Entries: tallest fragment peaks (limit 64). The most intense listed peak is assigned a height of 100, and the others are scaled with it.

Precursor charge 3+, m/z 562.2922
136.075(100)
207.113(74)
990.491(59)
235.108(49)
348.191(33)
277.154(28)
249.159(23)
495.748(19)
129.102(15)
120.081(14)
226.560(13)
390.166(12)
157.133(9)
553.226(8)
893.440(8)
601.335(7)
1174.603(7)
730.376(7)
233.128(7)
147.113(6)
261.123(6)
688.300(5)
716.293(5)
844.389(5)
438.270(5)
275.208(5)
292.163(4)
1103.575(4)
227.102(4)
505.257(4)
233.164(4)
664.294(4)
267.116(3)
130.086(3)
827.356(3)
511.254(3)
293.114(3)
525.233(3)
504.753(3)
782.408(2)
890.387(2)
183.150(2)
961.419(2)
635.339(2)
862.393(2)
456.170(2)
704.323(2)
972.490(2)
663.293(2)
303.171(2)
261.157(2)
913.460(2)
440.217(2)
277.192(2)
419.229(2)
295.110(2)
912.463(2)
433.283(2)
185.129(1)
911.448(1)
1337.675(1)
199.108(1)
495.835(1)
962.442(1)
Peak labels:
y1-H2O+ 129.10
y1-NH3+ 130.09
immonium Y 136.08
y1+ 147.11
AI-CO internal 157.13
AI internal 185.13
a2+ 207.11
PY-CO internal 233.13
b2+ 235.11
YL-CO internal 249.16
PY internal 261.12
y2+ 275.21
YL internal 277.15
YK internal 292.16
YE internal 293.11
b3+ 348.19
PYE internal 390.17
y3+ 438.27
YLY internal 440.22
y7++ 495.75
b4+ 511.25
PYEY internal 553.23
y4+ 601.34
PYEYY internal 716.29
y5+ 730.38
PYEYYK internal 844.39
y6+ 893.44
y7-H2O+ 972.49
y7+ 990.49
y8+ 1103.58
y9+ 1174.60
y10+ 1337.68
Candidates, best first:
1. AYLYAIPYEYYKK (0.99)
Chemical formula: C85H117N15O21; Mass error: -0.0 ppm; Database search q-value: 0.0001; Protein match: Acetate kinase (ackA, H9UAT5); Protein positions: 158-170; Taxon: Fervidobacterium pennivorans; Measured neutral mass: 1683.855 Da

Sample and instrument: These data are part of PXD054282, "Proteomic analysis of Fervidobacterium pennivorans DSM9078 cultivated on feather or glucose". The biological source of the sample is Fervidobacterium pennivorans DSM 9078. Recorded for this sample: strain: DSM 9078; genome: CP003260. Protease: trypsin. Instrument for these spectra: Orbitrap Exploris 480.